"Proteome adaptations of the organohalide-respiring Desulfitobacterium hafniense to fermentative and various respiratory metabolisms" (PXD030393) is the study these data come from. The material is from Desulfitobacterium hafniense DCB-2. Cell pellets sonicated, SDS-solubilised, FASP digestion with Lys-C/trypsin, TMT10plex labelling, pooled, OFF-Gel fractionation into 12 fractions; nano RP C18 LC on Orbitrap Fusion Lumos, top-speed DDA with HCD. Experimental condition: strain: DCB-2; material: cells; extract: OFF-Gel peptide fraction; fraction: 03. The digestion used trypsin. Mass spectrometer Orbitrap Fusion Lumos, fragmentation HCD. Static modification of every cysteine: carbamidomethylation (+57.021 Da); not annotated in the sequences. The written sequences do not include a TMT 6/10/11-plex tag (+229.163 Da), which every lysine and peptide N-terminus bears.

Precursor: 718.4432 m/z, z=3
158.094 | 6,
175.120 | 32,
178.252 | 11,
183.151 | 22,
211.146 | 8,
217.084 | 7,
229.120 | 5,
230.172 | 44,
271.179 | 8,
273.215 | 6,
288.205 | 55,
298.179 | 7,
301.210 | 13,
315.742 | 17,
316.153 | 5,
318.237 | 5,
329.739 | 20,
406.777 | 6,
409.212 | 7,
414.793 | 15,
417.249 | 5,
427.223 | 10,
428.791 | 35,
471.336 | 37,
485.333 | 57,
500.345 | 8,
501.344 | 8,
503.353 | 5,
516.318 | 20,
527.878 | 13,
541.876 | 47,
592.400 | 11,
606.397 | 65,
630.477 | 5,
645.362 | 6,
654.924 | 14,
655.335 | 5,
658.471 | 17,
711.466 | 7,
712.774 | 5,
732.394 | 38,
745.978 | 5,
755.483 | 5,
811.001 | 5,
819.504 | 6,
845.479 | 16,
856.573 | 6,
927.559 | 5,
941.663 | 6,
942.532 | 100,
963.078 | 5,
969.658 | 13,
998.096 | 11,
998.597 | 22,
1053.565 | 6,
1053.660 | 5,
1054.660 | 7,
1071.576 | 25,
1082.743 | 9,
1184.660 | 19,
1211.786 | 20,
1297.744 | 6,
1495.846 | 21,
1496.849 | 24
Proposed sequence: AKPTLLEPISEVEIR - 0.99
PTMs: only the fixed ones | Formula: C92[13C]8H171N21[15N]2O28 | Calculated monoisotopic mass: 2152.2873 Da | Mass error: +9.5 ppm | Cleavages seen: 13 of 14 | Protein match: Elongation factor G (Dhaf_2972, B8FYS2) | Position in protein: 573-587 | Species: Desulfitobacterium hafniense | Precursor neutral mass: 2152.308 Da | Order not shown by the fragments: P3-T4
Marked peaks:
158.094 | 6 (y(1)-NH3),
175.120 | 32 (y(1)),
178.252 | 11 (?),
183.151 | 22 (int PI-CO),
211.146 | 8 (int PI),
217.084 | 7 (int SE),
229.120 | 5 (int EV),
230.172 | 44 (cleaved tag),
271.179 | 8 (y(2)-NH3),
273.215 | 6 (a(1)),
288.205 | 55 (y(2)),
298.179 | 7 (int PIS),
301.210 | 13 (b(1)),
315.742 | 17 (?),
316.153 | 5 (int SEV),
318.237 | 5 (?),
329.739 | 20 (b(2) 2+),
406.777 | 6 (?),
409.212 | 7 (?),
414.793 | 15 (?),
417.249 | 5 (y(3)),
427.223 | 10 (int EPIS),
428.791 | 35 (b(4) 2+),
471.336 | 37 (?),
485.333 | 57 (b(5) 2+),
500.345 | 8 (?),
501.344 | 8 (?),
503.353 | 5 (?),
516.318 | 20 (y(4)),
527.878 | 13 (?),
541.876 | 47 (b(6) 2+),
592.400 | 11 (?),
606.397 | 65 (b(7) 2+),
630.477 | 5 (a(2)),
645.362 | 6 (y(5)),
654.924 | 14 (b(8) 2+),
655.335 | 5 (int PISEVE),
658.471 | 17 (b(2)),
711.466 | 7 (b(9) 2+),
712.774 | 5 (?),
732.394 | 38 (y(6)),
745.978 | 5 (b(10)-H2O 2+),
755.483 | 5 (?),
811.001 | 5 (?),
819.504 | 6 (b(11) 2+),
845.479 | 16 (y(7)),
856.573 | 6 (b(4)),
927.559 | 5 (?),
941.663 | 6 (a(5)),
942.532 | 100 (y(8)),
963.078 | 5 (?),
969.658 | 13 (b(5)),
998.096 | 11 (?),
998.597 | 22 (?),
1053.565 | 6 (y(9)-H2O),
1053.660 | 5 (?),
1054.660 | 7 (?),
1071.576 | 25 (y(9)),
1082.743 | 9 (b(6)),
1184.660 | 19 (y(10)),
1211.786 | 20 (b(7)),
1297.744 | 6 (y(11)),
1495.846 | 21 (y(13)),
1496.849 | 24 (y(13) 13C)